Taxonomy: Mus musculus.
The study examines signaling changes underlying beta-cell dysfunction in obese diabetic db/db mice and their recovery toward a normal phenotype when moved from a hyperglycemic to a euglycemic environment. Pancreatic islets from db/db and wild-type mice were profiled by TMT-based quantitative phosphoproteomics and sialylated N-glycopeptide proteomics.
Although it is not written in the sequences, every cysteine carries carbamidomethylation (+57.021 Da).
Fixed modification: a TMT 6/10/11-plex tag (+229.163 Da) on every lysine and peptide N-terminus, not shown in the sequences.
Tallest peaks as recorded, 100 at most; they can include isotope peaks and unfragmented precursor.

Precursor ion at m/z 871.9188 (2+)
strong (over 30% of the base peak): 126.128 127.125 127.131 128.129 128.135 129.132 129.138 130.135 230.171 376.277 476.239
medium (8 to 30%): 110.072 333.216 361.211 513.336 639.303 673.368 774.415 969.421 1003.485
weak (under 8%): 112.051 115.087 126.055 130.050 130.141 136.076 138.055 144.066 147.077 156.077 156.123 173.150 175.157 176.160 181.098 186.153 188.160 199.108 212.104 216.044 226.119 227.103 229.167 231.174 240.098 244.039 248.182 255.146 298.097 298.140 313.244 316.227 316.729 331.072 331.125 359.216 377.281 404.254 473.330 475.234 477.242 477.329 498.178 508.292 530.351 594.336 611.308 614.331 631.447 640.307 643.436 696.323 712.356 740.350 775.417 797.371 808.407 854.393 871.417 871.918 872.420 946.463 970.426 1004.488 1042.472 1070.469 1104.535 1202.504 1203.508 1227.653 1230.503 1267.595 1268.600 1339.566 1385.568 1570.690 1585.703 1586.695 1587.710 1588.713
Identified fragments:
imm(H)	110.072
reporter	126.128
reporter	127.125
reporter	127.131
reporter	128.129
reporter	128.135
reporter	129.132
reporter	129.138
reporter	130.135
reporter	130.141
imm(Y)	136.076
tag ion	230.171
tag ion iso1	231.174
internal-CH	298.097
internal-TGGD	331.125
a1	333.216
b1	361.211
y1	376.277
y1 iso1	377.281
b2	476.239
b2 iso1	477.242
y2	513.336
a3	611.308
b3	639.303
b3 iso1	640.307
y3	673.368
a4	712.356
b4	740.350
y4	774.415
y4 iso1	775.417
b5	797.371
b6	854.393
prec 2+	871.918
prec 2+ iso1	872.420
y6	946.463
b7	969.421
b7 iso1	970.426
y7	1003.485
y7 iso1	1004.488
a8	1042.472
b8	1070.469
y8	1104.535
a9	1202.504
a9 iso1	1203.508
b9	1230.503
y9	1267.595
y9 iso1	1268.600
Proposed sequence: MN(deam)YTGGDTCHK [confident]
Mods: deamidation on N2 | Monoisotopic mass: 1741.8169 Da | Organism: Mus musculus | Neutral mass: 1741.823 Da | Order not shown by the fragments: none